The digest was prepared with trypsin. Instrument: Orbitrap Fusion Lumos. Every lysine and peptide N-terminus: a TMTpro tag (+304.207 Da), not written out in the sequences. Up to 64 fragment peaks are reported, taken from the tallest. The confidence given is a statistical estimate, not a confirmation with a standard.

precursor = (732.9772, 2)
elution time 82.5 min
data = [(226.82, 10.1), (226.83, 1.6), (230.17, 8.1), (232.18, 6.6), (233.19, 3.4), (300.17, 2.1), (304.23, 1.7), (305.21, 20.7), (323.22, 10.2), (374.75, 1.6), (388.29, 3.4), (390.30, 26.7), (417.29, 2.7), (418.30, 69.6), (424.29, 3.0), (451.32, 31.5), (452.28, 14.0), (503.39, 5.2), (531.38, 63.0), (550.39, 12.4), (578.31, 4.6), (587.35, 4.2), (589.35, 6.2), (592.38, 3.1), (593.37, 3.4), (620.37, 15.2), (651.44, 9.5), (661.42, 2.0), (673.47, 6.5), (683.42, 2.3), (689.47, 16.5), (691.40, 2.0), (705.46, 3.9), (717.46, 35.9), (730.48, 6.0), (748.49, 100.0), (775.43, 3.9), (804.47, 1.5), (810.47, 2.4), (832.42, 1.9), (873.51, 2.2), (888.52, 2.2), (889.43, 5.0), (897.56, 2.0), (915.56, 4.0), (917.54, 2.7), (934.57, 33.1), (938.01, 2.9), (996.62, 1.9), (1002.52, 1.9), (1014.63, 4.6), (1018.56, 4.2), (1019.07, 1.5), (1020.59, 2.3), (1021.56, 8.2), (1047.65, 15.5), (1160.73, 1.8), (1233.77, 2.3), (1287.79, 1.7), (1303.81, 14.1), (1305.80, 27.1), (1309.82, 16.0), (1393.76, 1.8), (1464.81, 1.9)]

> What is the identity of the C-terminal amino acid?
K = lysine.

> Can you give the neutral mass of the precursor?
Evaluating 2 × (m/z − 1.00728) gives 1463.940 Da.

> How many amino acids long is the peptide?
7 residues in total.

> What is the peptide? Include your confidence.
IIWPTVK 99%

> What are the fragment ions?
451.32: y1, 550.39: y2, 651.44: y3, 748.49: y4, 374.75: y4^2, 934.57: y5, 1047.65: y6, 418.30: b1, 531.38: b2, 717.46: b3, 915.56: b5, 1014.63: b6, 730.48: y4-H2O, 917.54: y5-NH3, 897.56: b5-H2O, 996.62: b6-H2O, 390.30: a1, 503.39: a2, 689.47: a3, 300.17: int. IW, 305.21: intact tag

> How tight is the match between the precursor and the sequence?
Calculation gives m/z 732.9753, hence an error of +2.5 ppm.

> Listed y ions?
y1, y2, y3, y4, y5 and y6.

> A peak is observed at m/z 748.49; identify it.
The peak at m/z 748.49 is assigned to y4, which represents the last 4 residues (PTVK), charge 1+.

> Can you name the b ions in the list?
b1, b2, b3, b5 and b6.